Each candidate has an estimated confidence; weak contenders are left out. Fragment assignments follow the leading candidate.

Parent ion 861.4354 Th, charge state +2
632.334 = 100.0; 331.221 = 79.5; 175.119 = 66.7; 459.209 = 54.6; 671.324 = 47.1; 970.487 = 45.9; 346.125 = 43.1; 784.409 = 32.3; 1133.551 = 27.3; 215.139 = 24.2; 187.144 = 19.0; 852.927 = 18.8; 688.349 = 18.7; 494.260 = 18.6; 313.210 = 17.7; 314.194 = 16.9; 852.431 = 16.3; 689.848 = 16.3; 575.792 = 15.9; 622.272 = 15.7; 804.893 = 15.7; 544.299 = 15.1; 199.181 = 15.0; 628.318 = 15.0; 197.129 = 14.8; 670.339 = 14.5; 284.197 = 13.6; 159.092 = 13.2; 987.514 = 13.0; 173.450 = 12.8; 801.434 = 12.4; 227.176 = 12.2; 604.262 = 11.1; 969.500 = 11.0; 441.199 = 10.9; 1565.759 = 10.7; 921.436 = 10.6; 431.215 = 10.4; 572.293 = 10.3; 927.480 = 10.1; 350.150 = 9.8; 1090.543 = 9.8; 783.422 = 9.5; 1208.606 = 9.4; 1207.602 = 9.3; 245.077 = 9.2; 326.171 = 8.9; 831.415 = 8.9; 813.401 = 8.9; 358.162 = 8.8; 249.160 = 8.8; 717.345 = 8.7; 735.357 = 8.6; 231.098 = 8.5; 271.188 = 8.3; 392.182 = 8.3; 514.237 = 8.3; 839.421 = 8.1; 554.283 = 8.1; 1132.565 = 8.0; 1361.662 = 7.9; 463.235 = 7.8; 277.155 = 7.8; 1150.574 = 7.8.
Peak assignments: 159.092 W immonium; 175.119 y1; 187.144 a2; 197.129 b2-H2O; 215.139 b2; 231.098 TE internal; 245.077 ED internal; 249.160 LY-CO internal; 277.155 LY internal; 313.210 y2-H2O; 314.194 y2-NH3; 326.171 b3-H2O; 331.221 y2; 346.125 TED internal; 350.150 YW internal; 358.162 EDL internal; 392.182 DLY internal; 431.215 a4; 441.199 b4-H2O; 459.209 b4; 463.235 LYW internal; 494.260 y8++; 544.299 a5; 554.283 b5-H2O; 572.293 b5; 575.792 y9++; 632.334 y10++; 670.339 y6-H2O; 671.324 y6-NH3; 688.349 y6; 689.848 y11++; 717.345 b6-H2O; 735.357 b6; 783.422 y7-H2O; 784.409 y7-NH3; 801.434 y7; 804.893 y13++; 852.431 p-H2O++; 852.927 p-NH3++; 921.436 b7; 969.500 y8-H2O; 970.487 y8-NH3; 987.514 y8; 1132.565 y9-H2O; 1133.551 y9-NH3; 1150.574 y9; 1361.662 y11-NH3
Leading candidate: ITEDLYWIGANDRR (prob. 99%)
PTMs: none
Error: +1.7 ppm
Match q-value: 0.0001
Measured neutral mass: 1720.856 Da
Order not shown by the fragments: G9-D12

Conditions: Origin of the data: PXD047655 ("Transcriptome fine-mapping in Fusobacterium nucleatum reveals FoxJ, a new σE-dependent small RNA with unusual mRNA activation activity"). Derived from Fusobacterium nucleatum subsp. nucleatum ATCC 23726. Experimental condition: strain: ATCC 23726; material: cells; genome: NZ_CP028109.1. The proteins were cleaved with trypsin. Instrument = Orbitrap Fusion; fragmentation = HCD.